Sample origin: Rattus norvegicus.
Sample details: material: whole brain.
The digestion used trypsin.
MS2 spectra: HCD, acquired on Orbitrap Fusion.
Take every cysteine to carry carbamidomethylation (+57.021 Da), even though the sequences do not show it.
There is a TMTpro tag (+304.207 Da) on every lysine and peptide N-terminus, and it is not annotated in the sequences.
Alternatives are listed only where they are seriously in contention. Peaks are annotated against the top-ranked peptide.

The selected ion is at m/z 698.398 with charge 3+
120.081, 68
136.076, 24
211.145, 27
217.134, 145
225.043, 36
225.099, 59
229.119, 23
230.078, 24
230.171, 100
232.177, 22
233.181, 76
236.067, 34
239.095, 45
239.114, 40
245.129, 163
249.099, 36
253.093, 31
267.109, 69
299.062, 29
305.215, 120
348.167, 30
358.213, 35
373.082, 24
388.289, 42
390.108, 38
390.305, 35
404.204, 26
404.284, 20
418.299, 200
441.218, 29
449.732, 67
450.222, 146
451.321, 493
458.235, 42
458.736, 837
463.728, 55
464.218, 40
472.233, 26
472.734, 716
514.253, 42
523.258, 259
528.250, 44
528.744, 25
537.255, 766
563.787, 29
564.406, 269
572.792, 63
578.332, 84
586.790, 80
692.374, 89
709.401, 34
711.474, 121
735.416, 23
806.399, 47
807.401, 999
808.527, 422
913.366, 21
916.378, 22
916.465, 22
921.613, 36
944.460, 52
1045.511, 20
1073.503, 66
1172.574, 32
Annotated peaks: 451.321 = y1 +K, 564.406 = y2 +I, 711.474 = y3 +F, 808.527 = y4 +P, 921.613 = y5 +L, 418.299 = b1 +L, 578.332 = b2 +C, 692.374 = b3 +N, 807.401 = b4 +D, 944.460 = b5 +H, 472.734 = b5(2+), 1073.503 = b6 +E, 537.255 = b6(2+), 1172.574 = b7 +V, 586.790 = b7(2+), 463.728 = b5-H2O(2+), 464.218 = b5-NH3(2+), 528.250 = b6-H2O(2+), 528.744 = b6-NH3(2+), 390.305 = a1, 916.465 = a5, 1045.511 = a6, 211.145 = int LP, 217.134 = int PF-CO, 225.099 = int DH-CO, 229.119 = int EV, 230.078 = int ND, 239.114 = int HE-CO, 245.129 = int PF, 249.099 = int HE-H2O, 253.093 = int DH, 267.109 = int HE, 358.213 = int LPF, 390.108 = int CND, 120.081 = F immonium, 305.215 = whole tag
Best candidate: LCNDHEVLPFIK - 0.99
PTMs: only the fixed ones; Intensity explained: 72%; Bond coverage: 11 of 11; Neutral mass: 2092.172 Da; Stretches of unproven order: none